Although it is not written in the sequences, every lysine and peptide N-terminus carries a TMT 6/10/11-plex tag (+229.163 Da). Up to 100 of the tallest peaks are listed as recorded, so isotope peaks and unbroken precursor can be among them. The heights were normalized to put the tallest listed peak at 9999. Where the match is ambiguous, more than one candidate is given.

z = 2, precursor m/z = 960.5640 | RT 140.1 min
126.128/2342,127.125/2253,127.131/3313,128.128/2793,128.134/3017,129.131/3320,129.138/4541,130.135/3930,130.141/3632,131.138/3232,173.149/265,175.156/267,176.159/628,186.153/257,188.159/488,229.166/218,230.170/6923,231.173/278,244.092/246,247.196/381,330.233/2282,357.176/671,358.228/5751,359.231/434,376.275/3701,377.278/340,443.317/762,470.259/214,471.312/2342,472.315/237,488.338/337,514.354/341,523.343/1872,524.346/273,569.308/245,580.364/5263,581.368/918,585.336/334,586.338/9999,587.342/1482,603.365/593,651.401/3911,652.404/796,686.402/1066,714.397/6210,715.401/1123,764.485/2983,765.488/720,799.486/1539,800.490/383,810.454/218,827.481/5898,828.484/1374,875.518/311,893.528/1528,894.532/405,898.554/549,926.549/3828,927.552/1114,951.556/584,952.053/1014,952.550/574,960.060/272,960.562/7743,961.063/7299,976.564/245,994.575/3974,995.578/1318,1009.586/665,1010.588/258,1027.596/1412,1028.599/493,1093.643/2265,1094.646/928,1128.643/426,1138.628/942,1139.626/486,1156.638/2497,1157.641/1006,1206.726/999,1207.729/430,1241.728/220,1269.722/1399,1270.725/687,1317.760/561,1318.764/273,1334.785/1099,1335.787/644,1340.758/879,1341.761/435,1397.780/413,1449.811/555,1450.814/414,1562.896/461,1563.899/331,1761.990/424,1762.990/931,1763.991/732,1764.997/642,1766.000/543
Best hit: QLDQLVTELAGFK
Match confidence: 99%
Next best: none
PTMs: only the fixed ones
Error: +0.0 ppm
Backbone bonds with an ion: 12 of 12
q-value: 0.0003
Taxon: Drosophila melanogaster
Stretches of unproven order: none
What each peak is: y(1) = 376.275, y(2) = 523.343, y(3) = 580.364, y(4) = 651.401, y(5) = 764.485, y(6) = 893.528, y(7) = 994.575, y(8) = 1093.643, y(9) = 1206.726, y(10) = 1334.785, y(11) = 1449.811, y(12) = 1562.896, b(1) = 358.228, b(2) = 471.312, b(3) = 586.338, b(4) = 714.397, b(5) = 827.481, b(6) = 926.549, b(7) = 1027.596, b(8) = 1156.638, b(9) = 1269.722, b(10) = 1340.758, b(11) = 1397.780, y(6)-H2O = 875.518, y(7)-H2O = 976.564, y(10)-NH3 = 1317.760, b(3)-NH3 = 569.308, b(5)-NH3 = 810.454, b(7)-H2O = 1009.586, b(8)-H2O = 1138.628, a(1) = 330.233, a(2) = 443.317, a(4) = 686.402, a(5) = 799.486, a(6) = 898.554, a(8) = 1128.643, a(9) = 1241.728, precursor-H2O²⁺ = 951.556, precursor-NH3²⁺ = 952.053, precursor²⁺ = 960.562, int. DQ = 244.092, int. LDQ = 357.176, int. LDQL = 470.259, intact tag = 230.170, reporter ion = 126.128, reporter ion = 127.125, reporter ion = 127.131, reporter ion = 128.128, reporter ion = 128.134, reporter ion = 129.131, reporter ion = 129.138, reporter ion = 130.135, reporter ion = 130.141, reporter ion = 131.138, intact tag 13C = 231.173, b(1) 13C = 359.231, y(1) 13C = 377.278, b(2) 13C = 472.315, y(2) 13C = 524.346, y(3) 13C = 581.368, b(3) 13C = 587.342, y(4) 13C = 652.404, b(4) 13C = 715.401, y(5) 13C = 765.488, a(5) 13C = 800.490, b(5) 13C = 828.484, y(6) 13C = 894.532, b(6) 13C = 927.552, precursor-NH3²⁺ 13C = 952.550, precursor²⁺ 13C = 961.063, y(7) 13C = 995.578, b(7)-H2O 13C = 1010.588, b(7) 13C = 1028.599, y(8) 13C = 1094.646, b(8)-H2O 13C = 1139.626, b(8) 13C = 1157.641, y(9) 13C = 1207.729, b(9) 13C = 1270.725, y(10)-NH3 13C = 1318.764, y(10) 13C = 1335.787, b(10) 13C = 1341.761, y(11) 13C = 1450.814, y(12) 13C = 1563.899

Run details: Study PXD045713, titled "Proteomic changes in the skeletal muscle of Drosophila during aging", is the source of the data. Species: Drosophila melanogaster. Sample details: run type: fraction series; strain: w1118; material: thorax (skeletal muscle), male; mixed conditions: age 1 week and 8 weeks; fraction: 4. The enzyme used for digestion was trypsin. Mass spectrometer: Orbitrap Fusion. Fragmentation method: HCD.